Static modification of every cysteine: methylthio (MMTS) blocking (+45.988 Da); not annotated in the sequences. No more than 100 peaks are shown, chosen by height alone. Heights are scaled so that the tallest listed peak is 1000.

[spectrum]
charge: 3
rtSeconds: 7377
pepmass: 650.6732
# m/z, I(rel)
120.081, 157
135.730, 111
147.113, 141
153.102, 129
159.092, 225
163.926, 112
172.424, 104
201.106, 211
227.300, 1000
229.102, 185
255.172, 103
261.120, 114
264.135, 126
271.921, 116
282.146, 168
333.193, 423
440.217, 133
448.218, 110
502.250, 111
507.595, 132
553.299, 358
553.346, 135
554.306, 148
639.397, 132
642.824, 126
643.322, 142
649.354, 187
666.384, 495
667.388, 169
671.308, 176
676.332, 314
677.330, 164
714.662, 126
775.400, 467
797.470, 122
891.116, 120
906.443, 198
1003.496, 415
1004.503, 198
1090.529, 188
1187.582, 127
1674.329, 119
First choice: NPLDLLPPSPMVLDDWK
Confidence in the match: 0.99
Mods: none | Formula: C90H140N20O26S | Calculated mass: 1948.9968 Da | Precursor error: +0.5 ppm | Intensity explained: 65% | Bonds covered: 12 of 16
Peak identities: 147.11 y1 | 333.19 y2 | 448.22 y3 | 676.33 y5 | 775.40 y6 | 906.44 y7 | 1003.50 y8 | 502.25 y8 2+ | 1090.53 y9 | 1187.58 y10 | 642.82 y11 2+ | 440.22 b4 | 553.30 b5 | 666.38 b6 | 201.11 PM-CO internal | 229.10 PM internal | 264.14 PPS-H2O internal | 282.15 PPS internal | 671.31 PMVLDD internal | 159.09 imm(W) | 554.31 b5 M+1 | 643.32 y11 2+ M+1 | 667.39 b6 M+1 | 677.33 y5 M+1 | 1004.50 y8 M+1

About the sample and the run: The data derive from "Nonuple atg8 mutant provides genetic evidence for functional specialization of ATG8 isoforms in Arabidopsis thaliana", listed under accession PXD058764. The sample derives from Arabidopsis thaliana. Sample details: strain: Col-0; material: seedlings, 7-day-old; extract: streptavidin pull-down of biotinylated proteins, on-bead trypsin digest. The protease here was trypsin. Mass spectrometer Orbitrap Exploris 480, fragmentation HCD.